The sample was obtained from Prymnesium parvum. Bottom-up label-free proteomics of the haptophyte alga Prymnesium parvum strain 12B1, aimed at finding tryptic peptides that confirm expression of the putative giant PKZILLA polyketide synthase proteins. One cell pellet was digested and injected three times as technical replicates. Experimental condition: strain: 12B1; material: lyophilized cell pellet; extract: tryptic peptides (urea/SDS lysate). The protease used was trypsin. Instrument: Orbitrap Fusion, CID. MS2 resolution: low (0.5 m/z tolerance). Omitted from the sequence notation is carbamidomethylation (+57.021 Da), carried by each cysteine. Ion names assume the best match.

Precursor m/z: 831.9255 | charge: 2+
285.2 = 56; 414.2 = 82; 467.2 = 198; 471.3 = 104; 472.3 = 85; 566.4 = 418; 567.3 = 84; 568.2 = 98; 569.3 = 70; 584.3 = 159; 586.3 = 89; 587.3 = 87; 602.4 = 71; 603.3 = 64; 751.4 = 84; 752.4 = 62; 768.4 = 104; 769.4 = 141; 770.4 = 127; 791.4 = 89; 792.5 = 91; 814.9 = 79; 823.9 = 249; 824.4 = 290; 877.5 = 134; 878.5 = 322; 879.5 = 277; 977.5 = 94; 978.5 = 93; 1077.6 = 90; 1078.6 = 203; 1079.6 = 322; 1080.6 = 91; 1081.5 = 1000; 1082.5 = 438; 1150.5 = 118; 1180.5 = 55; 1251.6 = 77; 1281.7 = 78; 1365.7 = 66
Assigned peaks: {"y5": 471.3, "y6": 602.4, "y9": 877.5, "y11": 1077.6, "b5": 586.3, "y6-H2O": 584.3, "b5-H2O": 568.2, "b7-H2O": 768.4, "b7-NH3": 769.4, "b3 or y4": 414.2}
Best match: LWNTATVSSTMGPGIK, 0.90
PTMs: none
Elemental formula: C73H119N19O23S
Calculated monoisotopic mass: 1661.8447 Da
Precursor mass error: -5.0 ppm
Explained intensity: 17%
From protein: Ribosomal protein (AB1Y20_022200, A0AB34JFN0)